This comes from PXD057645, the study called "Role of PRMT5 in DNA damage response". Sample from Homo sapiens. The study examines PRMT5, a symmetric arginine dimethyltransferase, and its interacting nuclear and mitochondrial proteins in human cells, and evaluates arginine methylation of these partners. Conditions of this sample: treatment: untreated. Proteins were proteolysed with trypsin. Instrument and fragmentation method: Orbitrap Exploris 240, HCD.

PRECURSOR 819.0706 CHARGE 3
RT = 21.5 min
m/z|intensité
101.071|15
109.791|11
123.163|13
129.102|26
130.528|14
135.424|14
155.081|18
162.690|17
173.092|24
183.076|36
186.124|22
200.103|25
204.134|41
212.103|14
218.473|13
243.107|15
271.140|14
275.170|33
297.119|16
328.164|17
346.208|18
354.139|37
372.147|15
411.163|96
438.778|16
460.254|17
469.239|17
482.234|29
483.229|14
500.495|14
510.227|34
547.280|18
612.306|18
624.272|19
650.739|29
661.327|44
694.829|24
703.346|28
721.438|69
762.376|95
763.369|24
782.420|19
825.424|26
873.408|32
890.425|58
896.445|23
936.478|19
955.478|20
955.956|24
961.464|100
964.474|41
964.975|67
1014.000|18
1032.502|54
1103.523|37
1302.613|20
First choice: EAGGGGVGGPGAKSAAQAAAQTNSNAAGK
Assignment confidence: 0.99
Other contenders: none
Molecular formula: C98H163N35O39 | Bonds covered: 15 of 28 | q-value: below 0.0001 | Order taken from the database: E1-G5, G8-A15, A16-Q17, G28-K29
Peak assignments: y2 +GK at 204.13, y3 +A at 275.17, y4 +A at 346.21, y5 +N at 460.25, y6 +S at 547.28, y7 +N at 661.33, y8 +T at 762.38, y9 +Q at 890.43, y10 +A at 961.46, y11 +A at 1032.50, y12 +A at 1103.52, y14 +AQ at 1302.61, y22(2+) at 964.47, y23(2+) +V at 1014.00, b5 at 372.15, y1-H2O at 129.10, y2-H2O at 186.12, y9-NH3 at 873.41, y22-H2O(2+) at 955.48, y22-NH3(2+) at 955.96, b2-H2O at 183.08, b4-H2O at 297.12, b5-H2O at 354.14, b6-H2O at 411.16, b7-H2O at 510.23, b9-H2O at 624.27, b18-H2O(2+) at 703.35, a2 at 173.09, internal GP at 155.08, internal AQ at 200.10, internal GGP at 212.10, internal AGGG at 243.11, internal AAQ at 271.14, Q immonium at 101.07, y22(2+) 13C at 964.98